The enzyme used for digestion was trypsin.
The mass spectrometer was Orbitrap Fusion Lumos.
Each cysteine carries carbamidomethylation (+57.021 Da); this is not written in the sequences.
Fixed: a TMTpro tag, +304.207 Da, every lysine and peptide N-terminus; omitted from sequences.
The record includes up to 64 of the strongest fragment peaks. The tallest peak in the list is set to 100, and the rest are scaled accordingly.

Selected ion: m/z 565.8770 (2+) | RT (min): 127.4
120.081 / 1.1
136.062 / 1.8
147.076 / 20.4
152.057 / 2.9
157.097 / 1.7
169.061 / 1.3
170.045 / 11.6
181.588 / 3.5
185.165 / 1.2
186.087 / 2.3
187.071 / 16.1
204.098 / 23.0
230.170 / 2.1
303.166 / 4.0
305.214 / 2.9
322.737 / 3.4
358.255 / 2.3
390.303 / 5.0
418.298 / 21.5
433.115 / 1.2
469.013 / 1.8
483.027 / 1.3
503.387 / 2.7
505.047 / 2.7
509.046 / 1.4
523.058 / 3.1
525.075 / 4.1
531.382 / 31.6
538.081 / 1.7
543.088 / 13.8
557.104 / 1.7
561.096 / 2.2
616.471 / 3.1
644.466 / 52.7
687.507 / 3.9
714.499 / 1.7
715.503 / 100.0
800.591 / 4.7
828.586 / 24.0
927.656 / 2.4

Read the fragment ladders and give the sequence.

The precursor sits at m/z 565.8770 with charge 2+, so the neutral mass is 1129.739 Da.

y series, read from the C-terminus, starting from water plus a proton (19.018):
y1 147.076: +128.058 = Q
y2 204.098: +57.022 = G
y3 303.166: +99.068 = V
Gap between the last y ion and the whole peptide (MH+): 827.58 = an open gap

Starting from a proton (1.007), the b series reads from the N-terminus:
b1 418.298: +417.291 = L/I with the terminal +304.21
b2 531.382: +113.084 = L/I
b3 644.466: +113.084 = L/I
b4 715.503: +71.037 = A
b5 828.586: +113.083 = L/I
b6 927.656: +99.070 = V
End of the b ladder to MH+ - H2O: 185.08 = a gap (could be A + N, or G + Q, in either order)

The peptide assignment is LLLAIVGQ, for which the calculated mass is 1129.740 Da. Telling L from I takes more than these masses.

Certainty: confident
Ion assignments: 147.076 y(1), 204.098 y(2), 303.166 y(3), 418.298 b(1), 531.382 b(2), 644.466 b(3), 715.503 b(4), 828.586 b(5), 927.656 b(6), 186.087 y(2)-18, 187.071 y(2)-17, 390.303 a(1), 503.387 a(2), 616.471 a(3), 687.507 a(4), 800.591 a(5), 157.097 internal VG, 305.214 tag ion